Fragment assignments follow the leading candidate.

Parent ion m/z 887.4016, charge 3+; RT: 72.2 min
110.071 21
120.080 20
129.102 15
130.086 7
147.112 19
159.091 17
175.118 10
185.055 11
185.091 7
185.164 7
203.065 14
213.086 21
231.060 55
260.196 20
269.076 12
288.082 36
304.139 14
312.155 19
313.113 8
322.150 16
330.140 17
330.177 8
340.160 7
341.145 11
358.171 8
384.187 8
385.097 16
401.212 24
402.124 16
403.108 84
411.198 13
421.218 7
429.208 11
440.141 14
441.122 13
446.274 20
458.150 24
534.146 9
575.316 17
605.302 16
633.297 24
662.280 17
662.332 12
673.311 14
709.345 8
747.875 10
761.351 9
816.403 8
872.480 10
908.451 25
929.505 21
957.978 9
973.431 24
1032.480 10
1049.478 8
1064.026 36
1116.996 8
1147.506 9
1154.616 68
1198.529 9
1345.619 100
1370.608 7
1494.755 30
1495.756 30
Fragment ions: 147.112 is y1; 260.196 is y2; 446.274 is y3; 575.316 is y4; 872.480 is y7; 929.505 is y8; 1154.616 is y10; 1494.755 is y13; 747.875 is y13^2; 816.403 is y14^2; 908.451 is y16^2; 957.978 is y17^2; 1064.026 is y19^2; 231.060 is b2; 288.082 is b3; 403.108 is b4; 534.146 is b5; 129.102 is y1-H2O; 130.086 is y1-NH3; 385.097 is b4-H2O; 203.065 is a2; 185.091 is internal-PS; 213.086 is internal-PD; 304.139 is internal-PSH-H2O; 312.155 is internal-PDV; 322.150 is internal-PSH; 341.145 is internal-PQD; 411.198 is internal-LEW-H2O; 421.218 is internal-VPSH; 429.208 is internal-LEW; 633.297 is internal-PDVPSH; 110.071 is immonium H; 159.091 is immonium W; 1495.756 is y13+i
Plausible peptides:
1. DDGN[+0.9840]MPDVPSHPQDPQGPSLEWLK [0.99]
Molecular formula: C115H170N30O41S
Calculated mass: 2659.1860 Da
Precursor mass error: -1.2 ppm
Explained intensity: 62%
Cleavages seen: 15 of 23
Source protein: NADH dehydrogenase [ubiquinone] 1 alpha subcomplex subunit 3 (NDUFA3, O95167)
Protein positions: 59-82
Stretches of unproven order: P6-D7, P9-S10, P12-D14, P15-Q16, P18-L20

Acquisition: This one is from Homo sapiens. The sample: clinical group: histologically normal; time: adult; material: heart; extract: SDS-PAGE gel protein fractionation; method: gel fractionation, LTQ Orbitrap Elite; fraction: 21. Protein digestion was performed with trypsin. The data were collected using HCD fragmentation.